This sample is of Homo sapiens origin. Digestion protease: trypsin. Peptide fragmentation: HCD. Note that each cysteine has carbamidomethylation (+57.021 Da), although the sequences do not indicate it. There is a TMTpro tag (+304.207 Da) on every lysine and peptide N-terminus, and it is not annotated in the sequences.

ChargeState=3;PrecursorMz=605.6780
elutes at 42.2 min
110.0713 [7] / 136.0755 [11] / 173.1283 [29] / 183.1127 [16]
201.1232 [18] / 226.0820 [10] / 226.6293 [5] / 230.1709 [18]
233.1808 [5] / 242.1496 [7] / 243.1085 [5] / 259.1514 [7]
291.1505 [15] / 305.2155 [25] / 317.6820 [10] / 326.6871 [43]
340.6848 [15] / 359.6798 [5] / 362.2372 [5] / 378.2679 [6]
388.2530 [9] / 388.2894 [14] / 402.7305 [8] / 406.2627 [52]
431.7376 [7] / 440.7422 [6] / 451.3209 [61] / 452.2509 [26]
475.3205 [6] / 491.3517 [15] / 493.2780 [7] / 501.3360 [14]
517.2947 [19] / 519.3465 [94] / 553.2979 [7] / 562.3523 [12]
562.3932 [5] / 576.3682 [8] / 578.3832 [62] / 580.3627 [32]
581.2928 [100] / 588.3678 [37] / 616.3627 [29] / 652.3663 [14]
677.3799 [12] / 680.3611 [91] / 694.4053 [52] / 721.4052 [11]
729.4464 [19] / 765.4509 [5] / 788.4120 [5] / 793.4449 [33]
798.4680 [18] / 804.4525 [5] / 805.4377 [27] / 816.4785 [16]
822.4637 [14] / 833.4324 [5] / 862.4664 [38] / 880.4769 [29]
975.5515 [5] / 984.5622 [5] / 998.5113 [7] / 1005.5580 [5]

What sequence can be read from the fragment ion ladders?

Precursor record: m/z 605.6780 | charge 3+ | neutral mass 1814.012 Da.

y series, read from the C-terminus, beginning at water plus a proton (19.018):
y1 451.3209: +432.3031 = K(+304.21)
y2 580.3627: +129.0418 = E
y3 694.4053: +114.0426 = N
y4 822.4637: +128.0584 = Q
Intact peptide (MH+) less the final y ion: 992.56 = a gap that this step does not resolve

b series, read from the N-terminus, beginning at a proton (1.007):
b1 452.2509: +451.2436 = M(+15.99) with the terminal +304.21
b2 581.2928: +129.0419 = E
b3 680.3611: +99.0683 = V
b4 793.4449: +113.0838 = L/I
b5 880.4769: +87.0320 = S

The complement of y 822.4637 lies 113.09 from b 880.4769: L/I

The sequence assigned to this spectrum is M(ox)EVISLQNEK, and its computed mass is 1814.010 Da. These steps cannot tell L from I.

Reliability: very high
Assigned peaks: 173.1283 -> internal IS-CO, 183.1127 -> internal IS-H2O, 201.1232 -> internal IS, 242.1496 -> internal LQ, 243.1085 -> internal QN, 305.2155 -> intact tag, 402.7305 -> y_4-H2O 2+, 451.3209 -> y_1, 452.2509 -> b_1, 517.2947 -> b_2-CH4SO, 553.2979 -> a_2, 562.3523 -> y_2-H2O, 580.3627 -> y_2, 581.2928 -> b_2, 616.3627 -> b_3-CH4SO, 652.3663 -> a_3, 677.3799 -> y_3-NH3, 680.3611 -> b_3, 694.4053 -> y_3, 729.4464 -> b_4-CH4SO, 765.4509 -> a_4, 793.4449 -> b_4, 804.4525 -> y_4-H2O, 805.4377 -> y_4-NH3, 816.4785 -> b_5-CH4SO, 822.4637 -> y_4, 862.4664 -> b_5-H2O, 880.4769 -> b_5, 975.5515 -> b_6-H2O, 1005.5580 -> y_6-NH3